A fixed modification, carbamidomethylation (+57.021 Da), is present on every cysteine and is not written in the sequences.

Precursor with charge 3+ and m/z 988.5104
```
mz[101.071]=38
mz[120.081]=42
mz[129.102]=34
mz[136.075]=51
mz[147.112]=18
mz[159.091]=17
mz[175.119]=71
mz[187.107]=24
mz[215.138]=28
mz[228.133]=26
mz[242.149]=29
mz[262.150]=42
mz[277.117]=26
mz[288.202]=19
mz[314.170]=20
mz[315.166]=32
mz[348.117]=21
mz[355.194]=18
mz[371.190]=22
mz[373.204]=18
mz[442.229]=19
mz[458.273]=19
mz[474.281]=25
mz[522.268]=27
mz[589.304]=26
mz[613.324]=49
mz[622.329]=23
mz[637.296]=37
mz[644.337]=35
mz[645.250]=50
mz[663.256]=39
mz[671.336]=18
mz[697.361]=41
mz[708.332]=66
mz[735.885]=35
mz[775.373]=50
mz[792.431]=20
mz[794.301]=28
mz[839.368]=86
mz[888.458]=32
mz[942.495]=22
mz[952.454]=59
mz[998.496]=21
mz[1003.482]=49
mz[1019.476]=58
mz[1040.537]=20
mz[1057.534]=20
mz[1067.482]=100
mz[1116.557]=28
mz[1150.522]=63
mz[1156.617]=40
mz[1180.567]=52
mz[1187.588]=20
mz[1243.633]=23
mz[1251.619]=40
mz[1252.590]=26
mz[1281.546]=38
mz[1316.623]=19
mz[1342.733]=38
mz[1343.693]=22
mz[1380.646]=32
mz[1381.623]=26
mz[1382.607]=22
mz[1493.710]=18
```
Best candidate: LTSAIAKQEDVSVQLEALDIMADM[+15.9949]LSR
Probability correct: 99%
Modified residues: oxidation on M24
Theoretical neutral mass: 2962.4991 Da
Explained intensity: 55%
Cleavages seen: 15 of 26
Neutral mass: 2962.509 Da
Fragment ions: 101.07 is imm(Q); 175.12 is y1; 187.11 is internal-VS; 215.14 is b2; 228.13 is internal-VQ; 242.15 is internal-QL; 262.15 is y2; 314.17 is internal-LEA; 315.17 is internal-SVQ; 355.19 is b4-H2O; 371.19 is internal-QLE; 373.20 is b4; 442.23 is internal-QLEA; 458.27 is y4-CH4SO; 522.27 is y4; 613.32 is b12-H2O++; 622.33 is b12++; 637.30 is y5; 644.34 is y6-CH4SO; 708.33 is y6; 735.89 is b14++; 775.37 is y7-CH4SO; 792.43 is b15++; 839.37 is y7; 888.46 is y8-CH4SO; 952.45 is y8; 1003.48 is y9-CH4SO; 1067.48 is y9; 1156.62 is b11; 1180.57 is y10; 1380.65 is y12

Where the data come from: Organism of origin: Homo sapiens. Experimental condition: material: ejaculated spermatozoa. The proteins were cleaved with trypsin. Fragmented by HCD.